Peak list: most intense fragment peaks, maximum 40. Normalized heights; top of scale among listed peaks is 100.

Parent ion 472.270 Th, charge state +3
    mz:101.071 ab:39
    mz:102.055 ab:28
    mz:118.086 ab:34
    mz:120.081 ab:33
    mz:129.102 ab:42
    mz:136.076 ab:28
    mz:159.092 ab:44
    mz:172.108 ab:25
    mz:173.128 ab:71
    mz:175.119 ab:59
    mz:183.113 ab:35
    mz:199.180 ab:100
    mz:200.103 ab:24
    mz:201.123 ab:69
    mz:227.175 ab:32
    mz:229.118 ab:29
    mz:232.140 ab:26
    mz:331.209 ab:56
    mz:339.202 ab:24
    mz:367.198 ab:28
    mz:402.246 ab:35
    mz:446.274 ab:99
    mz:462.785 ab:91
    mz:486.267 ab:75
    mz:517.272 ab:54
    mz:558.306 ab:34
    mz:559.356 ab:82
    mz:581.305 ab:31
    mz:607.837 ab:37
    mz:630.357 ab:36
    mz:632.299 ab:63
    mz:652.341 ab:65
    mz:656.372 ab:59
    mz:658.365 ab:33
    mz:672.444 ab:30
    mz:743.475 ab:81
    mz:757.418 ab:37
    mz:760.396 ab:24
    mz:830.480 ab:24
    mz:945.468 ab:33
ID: VTVLELDKADGVR, good, 95%
Elemental formula: C61H107N17O21; Share of listed intensity explained: 27%; Cleavages seen: 7 of 12; Observed mass: 1413.788 Da; Residues the ladder does not order: L4-L6, D7-K8, A9-D10, G11-V12
Peaks accounted for:
173.128 → a2
201.123 → b2
175.119 → y1
331.209 → y3
517.272 → y5
607.837 → y11^2
183.113 → b2-H2O
558.306 → y10^2
658.365 → y12^2
102.055 → imm(E)
760.396 → y7
Likely co-fragmented peptide: QAALIALSR (2+), giving b2 200.103, y4 446.274, y5 559.356, y6 672.444, y7 743.475

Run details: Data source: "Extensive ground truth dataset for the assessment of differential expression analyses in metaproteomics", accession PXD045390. Peptides were generated by digestion with trypsin. Fragmentation was carried out by HCD, with Orbitrap Exploris 480 as the instrument.